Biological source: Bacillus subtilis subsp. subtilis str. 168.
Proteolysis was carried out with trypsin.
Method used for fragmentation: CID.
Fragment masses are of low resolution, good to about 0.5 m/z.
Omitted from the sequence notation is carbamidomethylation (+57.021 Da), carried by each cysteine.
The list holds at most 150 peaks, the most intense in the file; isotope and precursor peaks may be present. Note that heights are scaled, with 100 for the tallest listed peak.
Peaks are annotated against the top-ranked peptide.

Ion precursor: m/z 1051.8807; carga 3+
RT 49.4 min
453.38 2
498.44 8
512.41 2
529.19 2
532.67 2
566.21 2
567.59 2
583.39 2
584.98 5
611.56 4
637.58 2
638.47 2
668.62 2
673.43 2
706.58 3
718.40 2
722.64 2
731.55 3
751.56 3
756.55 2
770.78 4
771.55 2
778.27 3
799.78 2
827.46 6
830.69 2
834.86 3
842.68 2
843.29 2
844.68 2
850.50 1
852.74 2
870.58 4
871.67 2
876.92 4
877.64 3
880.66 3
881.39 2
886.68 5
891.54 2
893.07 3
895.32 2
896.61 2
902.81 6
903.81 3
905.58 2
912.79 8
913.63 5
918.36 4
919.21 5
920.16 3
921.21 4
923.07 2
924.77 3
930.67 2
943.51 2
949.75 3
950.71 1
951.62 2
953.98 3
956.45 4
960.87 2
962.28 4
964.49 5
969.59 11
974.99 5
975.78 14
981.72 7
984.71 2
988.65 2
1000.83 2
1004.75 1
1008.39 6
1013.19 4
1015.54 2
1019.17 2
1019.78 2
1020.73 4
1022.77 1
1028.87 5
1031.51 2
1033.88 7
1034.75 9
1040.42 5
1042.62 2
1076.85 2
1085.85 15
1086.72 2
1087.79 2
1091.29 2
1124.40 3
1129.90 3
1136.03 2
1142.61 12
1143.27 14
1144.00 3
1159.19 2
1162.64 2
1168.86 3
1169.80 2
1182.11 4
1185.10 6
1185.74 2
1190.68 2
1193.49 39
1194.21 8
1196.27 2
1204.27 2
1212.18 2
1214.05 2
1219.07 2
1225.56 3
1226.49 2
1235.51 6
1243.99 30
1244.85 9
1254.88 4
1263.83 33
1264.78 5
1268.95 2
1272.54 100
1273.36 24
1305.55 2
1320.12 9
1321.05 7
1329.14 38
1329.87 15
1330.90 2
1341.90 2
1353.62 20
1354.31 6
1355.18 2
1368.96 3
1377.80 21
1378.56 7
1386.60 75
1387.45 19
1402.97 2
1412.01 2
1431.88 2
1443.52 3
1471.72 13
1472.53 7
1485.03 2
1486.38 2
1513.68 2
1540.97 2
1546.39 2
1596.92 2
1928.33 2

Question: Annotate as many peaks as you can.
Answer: {"943.51": "y9", "876.92": "y17²⁺", "912.79": "y18²⁺", "1085.85": "y21²⁺", "1142.61": "y22²⁺", "1193.49": "y23²⁺", "1243.99": "y24²⁺", "1272.54": "y25²⁺", "1329.14": "y26²⁺", "1386.60": "y27²⁺", "1471.72": "y29²⁺", "498.44": "b5", "611.56": "b6", "870.58": "b9", "529.19": "y5-NH3", "1320.12": "y26-NH3²⁺ or y26-H2O²⁺", "871.67": "b9 iso1"}

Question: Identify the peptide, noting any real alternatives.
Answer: VIGIDLGTTNSCVAVLEGGEPKVIANAEGNR (secure)